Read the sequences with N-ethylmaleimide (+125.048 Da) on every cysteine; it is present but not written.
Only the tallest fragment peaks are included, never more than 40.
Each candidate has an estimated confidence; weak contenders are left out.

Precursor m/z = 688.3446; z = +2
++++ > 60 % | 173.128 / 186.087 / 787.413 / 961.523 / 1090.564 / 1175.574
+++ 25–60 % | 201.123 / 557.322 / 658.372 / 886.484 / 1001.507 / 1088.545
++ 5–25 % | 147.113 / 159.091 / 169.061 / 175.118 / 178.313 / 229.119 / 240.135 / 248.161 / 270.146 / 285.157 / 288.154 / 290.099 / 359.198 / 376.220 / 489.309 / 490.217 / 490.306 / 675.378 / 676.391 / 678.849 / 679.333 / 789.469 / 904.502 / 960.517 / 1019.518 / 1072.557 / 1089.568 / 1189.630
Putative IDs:
  SLSSDVETPWVR: confident, 99%
PTMs: none | Molecular formula: C60H94N16O21 | Theoretical neutral mass: 1374.6779 Da | Intensity explained: 51% | Stretches of unproven order: S1-L2, P9-V11
Ions assigned: 175.118 = y1 +R | 557.322 = y4 +PWV | 658.372 = y5 +T | 787.413 = y6 +E | 886.484 = y7 +V | 1001.507 = y8 +D | 1088.545 = y9 +S | 1175.574 = y10 +S | 201.123 = b2 +SL | 288.154 = b3 +S | 490.217 = b5 +SD | 270.146 = b3-18 | 173.128 = a2 | 679.333 = precursor-18^2 | 229.119 = internal VE | 290.099 = internal SSD | 159.091 = W immonium
Apparently also in the isolation window: ANVEGDLWLQTK, charge 2, m/z 687.35; its peaks: 147.113 = y1 | 186.087 = b2 | 248.161 = y2 | 285.157 = b3 | 376.220 = y3 | 960.517 = y8 | 1089.568 = y9

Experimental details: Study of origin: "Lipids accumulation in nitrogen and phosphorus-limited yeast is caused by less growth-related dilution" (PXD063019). The study covers Yarrowia lipolytica and Rhodotorula toruloides. Enzyme used for proteolysis: trypsin. Which fragmentation method? HCD.